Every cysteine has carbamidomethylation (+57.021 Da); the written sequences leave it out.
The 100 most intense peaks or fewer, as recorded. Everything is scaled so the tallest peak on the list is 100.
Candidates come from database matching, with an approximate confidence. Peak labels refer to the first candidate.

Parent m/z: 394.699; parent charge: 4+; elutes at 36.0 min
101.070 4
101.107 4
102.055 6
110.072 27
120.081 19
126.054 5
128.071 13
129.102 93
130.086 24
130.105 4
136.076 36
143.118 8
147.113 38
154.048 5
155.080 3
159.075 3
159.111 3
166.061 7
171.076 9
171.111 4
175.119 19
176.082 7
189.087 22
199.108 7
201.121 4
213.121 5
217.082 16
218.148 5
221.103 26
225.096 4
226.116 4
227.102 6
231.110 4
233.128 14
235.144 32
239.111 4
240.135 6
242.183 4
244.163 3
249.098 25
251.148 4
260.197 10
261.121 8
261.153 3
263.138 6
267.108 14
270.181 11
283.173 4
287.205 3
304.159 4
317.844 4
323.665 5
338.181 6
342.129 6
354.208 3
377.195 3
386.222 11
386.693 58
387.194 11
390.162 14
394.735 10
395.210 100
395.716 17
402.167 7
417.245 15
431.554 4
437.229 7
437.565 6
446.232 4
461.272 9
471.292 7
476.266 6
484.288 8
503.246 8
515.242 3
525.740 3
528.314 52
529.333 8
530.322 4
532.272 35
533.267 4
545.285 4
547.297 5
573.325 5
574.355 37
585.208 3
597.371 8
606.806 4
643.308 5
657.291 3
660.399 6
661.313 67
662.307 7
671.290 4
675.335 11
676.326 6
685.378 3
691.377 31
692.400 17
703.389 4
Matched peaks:
y1 147.113
y2 260.197
y4 484.288
y5 597.371
y11+++ 437.229
b2 267.108
y1-H2O 129.102
y1-NH3 130.086
y8-NH3++ 476.266
b2-H2O 249.098
a1 102.055
a2 239.111
imm(Q) 101.070
imm(K) 101.107
imm(H) 110.072
y1-H2O isotope 130.105
y11+++ isotope 437.565
ID: EHPEDQDKLSHLK 99%
Mods: none; Molecular formula: C67H106N20O24; Explained intensity: 23%; Bonds covered: 5 of 12; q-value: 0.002; Protein match: Dedicator of cytokinesis protein 2 (Dock2, Q8C3J5); Taxon: Mus musculus; Measured neutral mass: 1574.767 Da; Residues the ladder does not order: E1-H2, P3-K8, S10-H11

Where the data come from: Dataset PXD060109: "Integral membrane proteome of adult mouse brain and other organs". The sample was taken from Mus musculus. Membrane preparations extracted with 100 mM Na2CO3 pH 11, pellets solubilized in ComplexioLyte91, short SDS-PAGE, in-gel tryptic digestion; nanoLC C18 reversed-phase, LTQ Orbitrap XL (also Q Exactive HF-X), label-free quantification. Recorded for this sample: genotype: wild type; material: spleen; extract: integral membrane fraction (carbonate-extracted); time: adult. Digestion of the proteins employed trypsin.